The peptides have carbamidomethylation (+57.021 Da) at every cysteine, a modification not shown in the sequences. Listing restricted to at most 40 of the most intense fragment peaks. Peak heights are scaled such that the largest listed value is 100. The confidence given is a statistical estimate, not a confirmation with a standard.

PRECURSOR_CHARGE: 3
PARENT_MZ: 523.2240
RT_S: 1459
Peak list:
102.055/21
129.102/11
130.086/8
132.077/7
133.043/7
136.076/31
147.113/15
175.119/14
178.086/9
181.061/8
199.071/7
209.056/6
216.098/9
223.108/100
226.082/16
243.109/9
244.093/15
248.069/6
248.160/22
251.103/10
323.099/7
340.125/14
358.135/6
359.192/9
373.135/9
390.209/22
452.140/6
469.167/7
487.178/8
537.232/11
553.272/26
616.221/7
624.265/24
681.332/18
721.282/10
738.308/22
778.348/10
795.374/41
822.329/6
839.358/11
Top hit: ENNEELTNSCETK
Conf.: confident
Calculated mass: 1566.6468 Da
Precursor error: +2.2 ppm
Bond coverage: 10 of 12
Protein match: Thiol proteinase inhibitor (KNG1, A0A5F5PUE2)
Location: 333-345
Precursor neutral mass: 1566.650 Da
Residues whose order the peaks leave open: E1-N2, C10-E11
Annotation:
y1+: 147.113
y2+: 248.160
y4+: 537.232
y5+: 624.265
y6+: 738.308
y7+: 839.358
b2+: 244.093
b3+: 358.135
b4+: 487.178
b5+: 616.221
y1-H2O+: 129.102
y1-NH3+: 130.086
y3-H2O+: 359.192
y6-NH3+: 721.282
y7-NH3+: 822.329
b2-H2O+: 226.082
b3-H2O+: 340.125
b4-H2O+: 469.167
a1+: 102.055
a2+: 216.098
int. SC: 248.069
int. NEE: 373.135
Imm-C(cam): 133.043

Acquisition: This one is from Equus caballus. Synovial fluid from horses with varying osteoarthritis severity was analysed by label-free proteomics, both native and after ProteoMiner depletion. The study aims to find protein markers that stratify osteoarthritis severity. Sample conditions: material: synovial fluid; extract: ProteoMiner depleted. The protease used was trypsin. What were the spectra measured on? Q Exactive.